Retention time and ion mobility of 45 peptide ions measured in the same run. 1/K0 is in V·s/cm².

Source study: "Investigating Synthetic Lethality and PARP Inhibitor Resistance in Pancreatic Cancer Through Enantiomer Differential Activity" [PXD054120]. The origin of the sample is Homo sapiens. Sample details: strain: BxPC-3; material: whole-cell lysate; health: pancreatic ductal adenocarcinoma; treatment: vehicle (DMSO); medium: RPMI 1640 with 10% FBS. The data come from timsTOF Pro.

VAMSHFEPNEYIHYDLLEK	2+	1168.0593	39.5	1.264
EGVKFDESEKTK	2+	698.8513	13.5	0.973
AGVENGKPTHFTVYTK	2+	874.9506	19.1	1.112
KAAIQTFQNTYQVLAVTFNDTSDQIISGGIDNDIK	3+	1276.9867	57.9	1.145
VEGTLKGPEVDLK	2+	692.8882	25.6	1.038
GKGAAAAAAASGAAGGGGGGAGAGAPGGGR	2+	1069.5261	15.6	1.150
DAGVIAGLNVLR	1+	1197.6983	43.4	1.264
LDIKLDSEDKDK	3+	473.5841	21.0	0.774
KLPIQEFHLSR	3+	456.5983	29.0	0.781
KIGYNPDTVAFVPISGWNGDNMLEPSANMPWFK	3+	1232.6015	57.2	1.101
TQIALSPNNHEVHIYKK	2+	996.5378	21.1	1.191
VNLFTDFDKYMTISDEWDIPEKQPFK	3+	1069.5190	54.4	1.163
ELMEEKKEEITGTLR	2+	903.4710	24.7	1.126
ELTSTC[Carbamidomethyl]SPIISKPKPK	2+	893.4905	19.4	1.108
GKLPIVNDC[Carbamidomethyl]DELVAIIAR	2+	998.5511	47.1	1.198
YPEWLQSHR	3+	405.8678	25.6	0.720
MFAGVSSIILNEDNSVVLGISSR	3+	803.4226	58.8	1.024
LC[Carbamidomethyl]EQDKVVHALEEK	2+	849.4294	24.1	1.123
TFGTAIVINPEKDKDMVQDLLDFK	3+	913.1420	52.2	1.115
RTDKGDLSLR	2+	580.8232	12.4	0.898
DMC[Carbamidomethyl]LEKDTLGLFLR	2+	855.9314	49.5	1.129
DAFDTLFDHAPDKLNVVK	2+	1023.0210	42.9	1.204
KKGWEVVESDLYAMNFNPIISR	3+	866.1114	47.3	0.949
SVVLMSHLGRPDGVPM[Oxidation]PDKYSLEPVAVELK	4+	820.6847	40.8	1.084
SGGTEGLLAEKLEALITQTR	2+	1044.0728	51.7	1.279
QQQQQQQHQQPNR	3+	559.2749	6.6	0.798
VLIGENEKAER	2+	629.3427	16.0	0.951
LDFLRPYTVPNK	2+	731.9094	35.1	1.033
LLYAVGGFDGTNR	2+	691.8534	60.0	0.965
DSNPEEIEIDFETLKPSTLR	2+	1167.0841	45.8	1.337
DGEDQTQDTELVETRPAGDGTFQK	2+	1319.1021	28.6	1.269
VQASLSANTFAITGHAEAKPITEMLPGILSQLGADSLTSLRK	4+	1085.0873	56.0	1.283
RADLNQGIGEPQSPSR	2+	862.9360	19.7	1.063
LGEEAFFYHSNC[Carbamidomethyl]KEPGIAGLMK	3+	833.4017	38.8	0.984
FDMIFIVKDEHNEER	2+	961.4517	36.2	1.213
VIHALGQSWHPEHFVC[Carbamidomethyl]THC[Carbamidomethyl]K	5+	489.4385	26.0	0.812
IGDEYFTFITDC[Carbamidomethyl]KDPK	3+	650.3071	40.3	0.930
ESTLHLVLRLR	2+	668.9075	48.0	1.004
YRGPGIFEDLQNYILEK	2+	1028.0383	49.6	1.178
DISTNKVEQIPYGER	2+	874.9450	27.5	1.075
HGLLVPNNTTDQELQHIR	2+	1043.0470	28.8	1.194
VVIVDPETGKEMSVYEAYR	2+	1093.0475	37.0	1.225
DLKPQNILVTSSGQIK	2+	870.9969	34.2	1.115
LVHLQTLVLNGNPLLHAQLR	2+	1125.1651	43.7	1.334
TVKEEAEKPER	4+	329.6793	10.0	0.698